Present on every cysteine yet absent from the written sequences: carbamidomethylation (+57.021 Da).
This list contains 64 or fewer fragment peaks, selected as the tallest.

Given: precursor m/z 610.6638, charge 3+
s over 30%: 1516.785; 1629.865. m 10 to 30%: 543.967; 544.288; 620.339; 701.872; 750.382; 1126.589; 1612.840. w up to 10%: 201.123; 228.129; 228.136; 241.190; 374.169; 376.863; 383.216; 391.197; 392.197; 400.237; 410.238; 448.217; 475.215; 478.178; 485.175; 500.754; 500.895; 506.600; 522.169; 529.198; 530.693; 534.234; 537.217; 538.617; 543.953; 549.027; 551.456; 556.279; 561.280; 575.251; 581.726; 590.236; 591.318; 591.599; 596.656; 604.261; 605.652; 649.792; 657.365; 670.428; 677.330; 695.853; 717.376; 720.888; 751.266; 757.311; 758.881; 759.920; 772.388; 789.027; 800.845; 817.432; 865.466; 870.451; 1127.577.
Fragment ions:
m/z 657.365: y6
m/z 772.388: y7
m/z 1126.589: y10
m/z 620.339: y11^2+
m/z 701.872: y12^2+
m/z 1516.785: y13
m/z 758.881: y13^2+
m/z 1629.865: y14
m/z 201.123: b2
m/z 591.318: b5
m/z 750.382: y13-17^2+
m/z 1612.840: y14-17
m/z 410.238: b4-18
m/z 228.136: internal IN
m/z 391.197: internal INY
Call: TVINYLPEKDRPAGEK 90%
Modified residues: none | Theoretical neutral mass: 1828.9683 Da | Precursor mass error: +0.7 ppm | Bonds covered: 7 of 15 | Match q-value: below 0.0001 | Protein: Peptidase, M16 family (CCNA_03699, A0A0H3CC94) | Protein positions: 450-465 | Organism: Caulobacter vibrioides | Order not shown by the fragments: T1-V2, P7-K9, R11-K16

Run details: The analysed material came from Caulobacter vibrioides NA1000. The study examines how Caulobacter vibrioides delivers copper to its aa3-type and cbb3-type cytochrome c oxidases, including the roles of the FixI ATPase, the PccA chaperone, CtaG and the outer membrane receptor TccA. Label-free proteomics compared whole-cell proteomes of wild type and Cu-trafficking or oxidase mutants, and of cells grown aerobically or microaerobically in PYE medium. Conditions of this sample: strain: NA1000; material: whole cells. Proteins were digested with trypsin. The instrument was timsTOF Pro.